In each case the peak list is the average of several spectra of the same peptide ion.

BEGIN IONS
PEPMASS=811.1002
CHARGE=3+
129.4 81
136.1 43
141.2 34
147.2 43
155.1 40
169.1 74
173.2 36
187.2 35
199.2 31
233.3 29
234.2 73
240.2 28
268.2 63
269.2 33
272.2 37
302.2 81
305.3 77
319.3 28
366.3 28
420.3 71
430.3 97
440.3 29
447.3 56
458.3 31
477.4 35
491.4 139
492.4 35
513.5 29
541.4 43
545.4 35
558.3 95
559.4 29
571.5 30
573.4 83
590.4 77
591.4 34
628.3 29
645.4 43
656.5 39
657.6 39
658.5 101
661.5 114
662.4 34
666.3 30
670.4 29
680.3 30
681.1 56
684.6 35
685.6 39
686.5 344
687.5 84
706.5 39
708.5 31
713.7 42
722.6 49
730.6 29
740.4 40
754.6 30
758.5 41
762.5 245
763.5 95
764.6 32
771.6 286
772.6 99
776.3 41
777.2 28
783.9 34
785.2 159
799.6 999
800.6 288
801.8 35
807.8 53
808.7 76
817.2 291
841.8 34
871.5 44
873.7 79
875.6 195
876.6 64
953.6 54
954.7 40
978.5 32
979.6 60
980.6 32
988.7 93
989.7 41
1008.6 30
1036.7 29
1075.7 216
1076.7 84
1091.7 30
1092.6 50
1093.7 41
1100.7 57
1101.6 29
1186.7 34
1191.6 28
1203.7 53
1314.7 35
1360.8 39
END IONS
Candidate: DRTSLLLPGM(ox)QQSLITAVADASK
Match confidence: 99%
PTMs: oxidation on M10
Chemical formula: C103H179N29O36S
Calculated mass: 2430.2788 Da
Intensity explained: 62%
Bonds covered: 18 of 22
Stretches of unproven order: D1-R2, T3-L5, P8-G9
Fragment annotation: 147.2 -> y1, 234.2 -> y2, 305.3 -> y3, 420.3 -> y4, 491.4 -> y5, 590.4 -> y6, 661.5 -> y7, 762.5 -> y8, 875.6 -> y9, 988.7 -> y10, 1075.7 -> y11, 1203.7 -> y12, 817.2 -> y16 2+, 873.7 -> y17 2+, 272.2 -> b2, 573.4 -> b5, 686.5 -> b6, 799.6 -> b7, 953.6 -> b9, 1100.7 -> b10, 722.6 -> b13 2+, 658.5 -> a6, 771.6 -> a7, 492.4 -> y5 iso1, 591.4 -> y6 iso1, 662.4 -> y7 iso1, 687.5 -> b6 iso1, 763.5 -> y8 iso1, 800.6 -> b7 iso1, 876.6 -> y9 iso1, 954.7 -> b9 iso1, 989.7 -> y10 iso1, 1076.7 -> y11 iso1, 1101.6 -> b10 iso1

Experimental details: Organism(s): Zea mays. Fragmentation type: HCD. Low-resolution MS/MS; allow 0.5 m/z on fragment masses.